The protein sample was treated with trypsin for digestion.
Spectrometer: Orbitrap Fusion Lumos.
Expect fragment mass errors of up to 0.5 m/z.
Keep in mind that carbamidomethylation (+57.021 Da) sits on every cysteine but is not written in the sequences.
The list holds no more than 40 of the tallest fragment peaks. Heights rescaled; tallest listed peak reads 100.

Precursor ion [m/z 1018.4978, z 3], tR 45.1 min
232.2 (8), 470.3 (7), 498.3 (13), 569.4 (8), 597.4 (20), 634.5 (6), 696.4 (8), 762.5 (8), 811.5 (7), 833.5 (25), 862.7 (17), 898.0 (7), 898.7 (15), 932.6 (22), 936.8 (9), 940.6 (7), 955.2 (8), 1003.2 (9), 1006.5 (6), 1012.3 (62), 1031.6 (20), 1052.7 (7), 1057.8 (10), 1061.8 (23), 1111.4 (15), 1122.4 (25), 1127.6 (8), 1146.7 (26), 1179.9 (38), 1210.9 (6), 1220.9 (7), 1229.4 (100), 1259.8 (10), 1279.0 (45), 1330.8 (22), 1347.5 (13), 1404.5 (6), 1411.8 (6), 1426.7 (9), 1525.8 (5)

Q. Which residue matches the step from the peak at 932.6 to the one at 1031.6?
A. Observed difference: 99.0. Matching residue: valine (V). Residue mass: 99.1.

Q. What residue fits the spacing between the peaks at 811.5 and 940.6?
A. They sit 129.1 apart, and that matches glutamate (E) (residue mass 129.0).

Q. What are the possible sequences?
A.
1. GSTDHVVDELERGVNDALDVVAQTVSDGR (prob. 0.99)

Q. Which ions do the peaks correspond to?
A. 1229.4 is y_23++, 1012.3 is b_19++, 1279.0 is y_24++, 1179.9 is y_22++, 1146.7 is y_11 or b_22++, 1122.4 is y_21++, 833.5 is y_8, 1061.8 is b_20++, 1330.8 is y_13, 932.6 is y_9, 1031.6 is y_10, 597.4 is b_6, 862.7 is b_16++, 1111.4 is b_21++, 498.3 is b_5, 1347.5 is y_25++, 1057.8 is y_20++, 1259.8 is y_12, 1003.2 is b_19-H2O++, 936.8 is y_18++, 232.2 is y_2, 569.4 is a_6, 762.5 is y_7, 696.4 is b_7, 898.0 is b_17++, 470.3 is a_5, 940.6 is b_9, 811.5 is b_8, 1052.7 is b_20-H2O++, 1210.9 is b_23++, 634.5 is y_6, 1411.8 is b_27++

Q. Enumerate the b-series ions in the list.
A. b5, b6, b7, b8, b9, b16, b17, b19, b20, b21, b23 and b27.

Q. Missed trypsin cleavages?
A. Total missed: 1 (after R12).

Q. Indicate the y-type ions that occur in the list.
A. y2, y6, y7, y8, y9, y10, y12, y13, y18, y20, y21, y22, y23, y24 and y25.

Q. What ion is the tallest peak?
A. The ion observed at m/z 1229.4 is y_23++. It represents the last 23 residues (VDELERGVNDALDVVAQTVSDGR), charge 2+.